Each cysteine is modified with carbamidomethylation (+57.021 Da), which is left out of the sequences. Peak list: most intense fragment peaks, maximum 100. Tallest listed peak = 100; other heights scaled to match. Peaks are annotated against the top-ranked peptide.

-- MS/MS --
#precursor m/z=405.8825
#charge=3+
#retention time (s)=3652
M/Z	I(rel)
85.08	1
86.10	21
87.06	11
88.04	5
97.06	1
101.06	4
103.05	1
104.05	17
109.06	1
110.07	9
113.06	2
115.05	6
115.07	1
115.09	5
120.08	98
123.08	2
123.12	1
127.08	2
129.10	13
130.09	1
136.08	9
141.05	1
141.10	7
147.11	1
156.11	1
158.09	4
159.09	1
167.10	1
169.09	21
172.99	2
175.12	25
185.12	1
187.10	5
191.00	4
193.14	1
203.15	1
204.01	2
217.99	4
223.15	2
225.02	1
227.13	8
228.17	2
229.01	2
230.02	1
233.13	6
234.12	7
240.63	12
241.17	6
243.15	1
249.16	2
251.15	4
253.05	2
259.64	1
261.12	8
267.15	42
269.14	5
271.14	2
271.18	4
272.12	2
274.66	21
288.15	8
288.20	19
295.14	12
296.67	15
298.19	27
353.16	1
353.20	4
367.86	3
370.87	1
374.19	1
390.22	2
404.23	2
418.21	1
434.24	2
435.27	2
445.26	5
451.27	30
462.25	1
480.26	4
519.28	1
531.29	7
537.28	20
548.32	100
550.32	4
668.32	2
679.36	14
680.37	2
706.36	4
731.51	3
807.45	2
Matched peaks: 175.12 [y(1)], 288.20 [y(2)], 451.27 [y(3)], 548.32 [y(4)], 274.66 [y(4)^2], 679.36 [y(5)], 295.14 [b(2)], 537.28 [b(3)], 269.14 [b(3)^2], 668.32 [b(4)], 158.09 [y(1)-NH3], 271.18 [y(2)-NH3], 434.24 [y(3)-NH3], 531.29 [y(4)-NH3], 374.19 [b(5)-H2O^2], 267.15 [a(2)], 233.13 [int PY-CO], 261.12 [int PY], 390.22 [int FK[GG]], 86.10 [Imm-L/I], 104.05 [Imm-M], 120.08 [Imm-F], 136.08 [Imm-Y]
ID: FFK[GG]MPYLR
Confidence: 0.99
Next best: none
PTMs: a diglycine remnant of ubiquitin on K3
Chemical formula: C59H86N14O12S
Calculated mass: 1214.6270 Da
Backbone bonds with an ion: 6 of 7
Protein: Lysosomal-associated transmembrane protein 5 (Laptm5, Q61168)
Protein positions: 52-59
Protein's organism: Mus musculus
Precursor neutral mass: 1214.626 Da

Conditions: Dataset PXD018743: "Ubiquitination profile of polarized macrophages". Derived from Mus musculus. The enzyme used for digestion was trypsin. Fragmentation: HCD; instrument: Q Exactive.